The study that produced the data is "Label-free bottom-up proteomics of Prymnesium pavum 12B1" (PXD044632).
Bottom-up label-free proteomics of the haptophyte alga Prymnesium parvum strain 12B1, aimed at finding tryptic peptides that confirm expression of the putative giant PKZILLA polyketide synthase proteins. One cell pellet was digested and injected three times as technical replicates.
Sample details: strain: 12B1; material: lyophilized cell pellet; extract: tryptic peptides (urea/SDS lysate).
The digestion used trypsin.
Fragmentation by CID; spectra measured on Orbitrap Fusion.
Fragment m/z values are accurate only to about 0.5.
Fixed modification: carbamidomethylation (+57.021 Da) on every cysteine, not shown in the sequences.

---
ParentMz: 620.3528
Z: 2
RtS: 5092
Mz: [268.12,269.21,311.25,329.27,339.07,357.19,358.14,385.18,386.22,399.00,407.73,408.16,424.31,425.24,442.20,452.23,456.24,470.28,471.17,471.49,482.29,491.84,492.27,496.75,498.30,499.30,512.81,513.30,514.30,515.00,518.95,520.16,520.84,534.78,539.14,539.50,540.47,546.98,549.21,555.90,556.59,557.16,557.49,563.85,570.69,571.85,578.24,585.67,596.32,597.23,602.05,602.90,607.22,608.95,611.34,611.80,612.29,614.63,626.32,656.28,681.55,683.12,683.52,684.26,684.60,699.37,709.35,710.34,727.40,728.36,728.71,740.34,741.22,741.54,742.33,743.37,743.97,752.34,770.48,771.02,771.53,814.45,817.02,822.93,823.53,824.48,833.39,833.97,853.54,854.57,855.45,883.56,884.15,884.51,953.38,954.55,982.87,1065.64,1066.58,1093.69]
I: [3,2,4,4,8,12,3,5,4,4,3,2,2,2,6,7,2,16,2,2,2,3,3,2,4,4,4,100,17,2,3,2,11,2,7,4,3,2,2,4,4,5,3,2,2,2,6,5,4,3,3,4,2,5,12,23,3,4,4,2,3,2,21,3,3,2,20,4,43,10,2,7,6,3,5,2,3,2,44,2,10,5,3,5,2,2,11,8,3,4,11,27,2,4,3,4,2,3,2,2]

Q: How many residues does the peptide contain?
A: 12 residues in total.

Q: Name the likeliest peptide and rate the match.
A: EGAVLSGIPQLR
ID confidence: 0.99
Other contenders: none

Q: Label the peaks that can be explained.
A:
a4+: 329.27
b4+: 357.19
b4+ iso1: 358.14
b5-H2O+: 452.23
b5+: 470.28
b5+ iso1: 471.17
y4+: 513.30
y4+ iso1: 514.30
b7-H2O+: 596.32
parent-H2O++: 611.34
y5+: 626.32
y6+: 683.52
b8-H2O+: 709.35
b8-H2O+ iso1: 710.34
b8+: 727.40
b8+ iso1: 728.36
y7+: 770.48
y8+: 883.56
b11+: 1065.64
y11-NH3+: 1093.69

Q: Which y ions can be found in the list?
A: y4, y5, y6, y7 and y8.

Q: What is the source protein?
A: Acyl-CoA oxidase/dehydrogenase middle domain-containing protein (AB1Y20_018283, A0AB34JNF1), residues 322 to 333.

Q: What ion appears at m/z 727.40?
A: For m/z 727.40, the assignment is b8+: the first 8 residues (EGAVLSGI), charge 1+.